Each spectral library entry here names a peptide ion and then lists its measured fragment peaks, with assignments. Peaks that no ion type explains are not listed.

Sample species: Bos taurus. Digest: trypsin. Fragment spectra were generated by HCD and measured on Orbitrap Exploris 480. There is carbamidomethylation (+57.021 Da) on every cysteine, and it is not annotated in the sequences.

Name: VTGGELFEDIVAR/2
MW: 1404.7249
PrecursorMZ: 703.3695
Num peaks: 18
120.081 999 imm F
173.128 572 a(2)
175.119 271 y(1)
183.113 104 b(2)-H2O
201.123 353 b(2)
216.098 157 internal-TGG
240.134 84 b(3)-H2O
244.093 176 internal-GGE
345.141 208 internal-TGGE
345.225 118 y(3)
458.307 221 y(4)
573.336 176 y(5)
849.448 876 y(7)
962.531 516 y(8)
1091.573 123 y(9)
1148.598 170 y(10)
1205.615 652 y(11)
1306.665 189 y(12)
Confidence: 0.99